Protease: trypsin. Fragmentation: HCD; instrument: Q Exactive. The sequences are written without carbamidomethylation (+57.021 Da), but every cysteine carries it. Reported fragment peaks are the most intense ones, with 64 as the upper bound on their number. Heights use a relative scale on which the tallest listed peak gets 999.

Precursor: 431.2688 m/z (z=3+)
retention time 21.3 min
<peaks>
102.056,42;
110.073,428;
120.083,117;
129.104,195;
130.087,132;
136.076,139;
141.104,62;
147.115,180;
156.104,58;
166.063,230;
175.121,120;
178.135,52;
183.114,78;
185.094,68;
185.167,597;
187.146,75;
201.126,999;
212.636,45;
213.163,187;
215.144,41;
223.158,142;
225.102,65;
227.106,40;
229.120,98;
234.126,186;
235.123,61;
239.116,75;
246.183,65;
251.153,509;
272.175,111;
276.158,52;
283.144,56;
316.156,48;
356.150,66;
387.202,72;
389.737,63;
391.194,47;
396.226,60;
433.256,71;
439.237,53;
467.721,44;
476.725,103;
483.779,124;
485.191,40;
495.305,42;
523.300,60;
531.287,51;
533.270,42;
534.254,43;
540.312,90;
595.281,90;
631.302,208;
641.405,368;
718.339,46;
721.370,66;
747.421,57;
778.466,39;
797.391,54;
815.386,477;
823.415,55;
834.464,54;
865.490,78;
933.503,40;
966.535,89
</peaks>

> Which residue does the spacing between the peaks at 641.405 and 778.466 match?
A gap of 137.061 fits histidine (H), residue mass 137.059.

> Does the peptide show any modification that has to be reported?
No, there is none to report.

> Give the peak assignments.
[(147.115, "y_1 +K"), (246.183, "y_2 +V"), (641.405, "y_6"), (778.466, "y_7 +H"), (389.737, "y_7²⁺"), (865.490, "y_8 +S"), (433.256, "y_8²⁺"), (966.535, "y_9 +T"), (483.779, "y_9²⁺"), (540.312, "y_10²⁺ +I"), (213.163, "b_2 +IV"), (933.503, "b_9"), (129.104, "y_1-H2O"), (130.087, "y_1-NH3"), (185.167, "a_2"), (283.144, "internal PGQ"), (396.226, "internal PGQI"), (439.237, "internal ITSH"), (110.073, "Imm-H")]

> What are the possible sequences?
IVITSHPGQIVK
Chance of being right: 0.99

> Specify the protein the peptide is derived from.
DnaJ homolog subfamily A member 1 (DNAJA1, P31689), residues 285 to 296.

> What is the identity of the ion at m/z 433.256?
m/z 433.256: y_8²⁺, the last 8 residues (SHPGQIVK), charge 2+.